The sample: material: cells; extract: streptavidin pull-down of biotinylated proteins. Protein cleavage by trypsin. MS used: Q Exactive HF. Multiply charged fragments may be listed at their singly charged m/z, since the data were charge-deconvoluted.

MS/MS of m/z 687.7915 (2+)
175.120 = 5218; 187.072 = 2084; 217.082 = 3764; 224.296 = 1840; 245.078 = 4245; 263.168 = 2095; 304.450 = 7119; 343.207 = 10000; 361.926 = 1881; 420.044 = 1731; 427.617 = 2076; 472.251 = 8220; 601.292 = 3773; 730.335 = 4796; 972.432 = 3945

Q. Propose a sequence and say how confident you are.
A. DESANQEEPEAR [high, 99%]

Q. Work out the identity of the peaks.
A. y(1) +R (175.120), y(4) +PEA (472.251), y(5) +E (601.292), y(6) +E (730.335), y(8) +NQ (972.432), b(2) +DE (245.078), a(2) (217.082)

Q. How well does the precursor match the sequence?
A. The calculated value is m/z 687.7920, and the resulting error is -0.8 ppm.

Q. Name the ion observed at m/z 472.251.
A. m/z 472.251 is due to y(4), that is, the last 4 residues (PEAR), charge 1+.